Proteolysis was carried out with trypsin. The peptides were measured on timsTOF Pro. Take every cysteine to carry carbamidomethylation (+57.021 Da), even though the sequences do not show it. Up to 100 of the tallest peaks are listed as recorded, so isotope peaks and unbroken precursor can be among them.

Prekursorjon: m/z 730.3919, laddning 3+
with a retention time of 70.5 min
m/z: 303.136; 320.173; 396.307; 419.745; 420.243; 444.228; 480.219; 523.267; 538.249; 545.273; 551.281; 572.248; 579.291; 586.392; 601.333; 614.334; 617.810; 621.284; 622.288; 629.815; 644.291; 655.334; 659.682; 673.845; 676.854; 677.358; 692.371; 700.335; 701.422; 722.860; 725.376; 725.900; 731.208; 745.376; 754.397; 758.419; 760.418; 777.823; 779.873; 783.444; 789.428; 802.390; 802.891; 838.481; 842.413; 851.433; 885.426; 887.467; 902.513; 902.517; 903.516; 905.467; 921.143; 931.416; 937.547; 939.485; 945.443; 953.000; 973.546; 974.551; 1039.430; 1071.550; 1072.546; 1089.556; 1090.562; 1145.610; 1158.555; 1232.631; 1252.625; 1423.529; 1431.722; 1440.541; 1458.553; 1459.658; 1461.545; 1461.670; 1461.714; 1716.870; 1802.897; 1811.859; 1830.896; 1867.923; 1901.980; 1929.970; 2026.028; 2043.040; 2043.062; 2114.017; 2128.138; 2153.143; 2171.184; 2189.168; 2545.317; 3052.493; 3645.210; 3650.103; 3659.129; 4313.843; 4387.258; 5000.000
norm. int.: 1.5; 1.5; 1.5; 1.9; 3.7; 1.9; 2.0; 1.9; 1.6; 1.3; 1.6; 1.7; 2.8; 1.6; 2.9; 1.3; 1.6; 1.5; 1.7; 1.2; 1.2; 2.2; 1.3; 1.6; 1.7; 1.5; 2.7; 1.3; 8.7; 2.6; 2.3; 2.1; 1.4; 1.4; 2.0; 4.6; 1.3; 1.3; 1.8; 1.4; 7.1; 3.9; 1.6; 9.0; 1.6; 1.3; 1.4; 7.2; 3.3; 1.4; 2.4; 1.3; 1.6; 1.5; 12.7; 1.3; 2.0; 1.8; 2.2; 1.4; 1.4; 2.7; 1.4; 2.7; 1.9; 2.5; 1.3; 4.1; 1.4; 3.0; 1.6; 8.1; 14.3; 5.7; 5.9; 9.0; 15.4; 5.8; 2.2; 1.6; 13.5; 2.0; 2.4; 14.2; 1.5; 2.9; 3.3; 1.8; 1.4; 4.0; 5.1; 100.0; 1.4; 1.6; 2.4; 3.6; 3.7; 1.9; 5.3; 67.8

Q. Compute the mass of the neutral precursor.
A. The calculation (m/z − 1.00728) × 3 returns 2188.154 Da.

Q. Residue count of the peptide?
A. Number of residues: 18.

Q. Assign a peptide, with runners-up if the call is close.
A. YRLPLDETTYVHDLNVLK
Reliability: 0.99

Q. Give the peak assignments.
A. 320.173 is b2; 419.745 is y7++; 444.228 is b7++; 480.219 is internal HDLN; 545.273 is b9++; 586.392 is y5; 601.333 is y10++; 617.810 is b10-H2O++; 701.422 is y6; 758.419 is b6; 802.390 is b13++; 802.891 is b13++ isotope; 838.481 is y7; 887.467 is b7; 937.547 is y8; 1071.550 is b9-H2O; 1072.546 is b9-H2O isotope; 1089.556 is b9; 1090.562 is b9 isotope; 1252.625 is b10; 1431.722 is y12; 1716.870 is b14; 1802.897 is a15; 1830.896 is b15; 1901.980 is a16; 1929.970 is b16; 2026.028 is b17-NH3; 2043.062 is b17; 2189.168 is precursor

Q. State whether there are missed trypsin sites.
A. Missed cleavage count: 1; located after R2.

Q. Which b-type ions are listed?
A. b2, b6, b7, b9, b10, b13, b14, b15, b16 and b17.

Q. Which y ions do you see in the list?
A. y5, y6, y7, y8, y10 and y12.

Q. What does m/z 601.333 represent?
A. That's y10++ at m/z 601.333, in other words the last 10 residues (TYVHDLNVLK), charge 2+.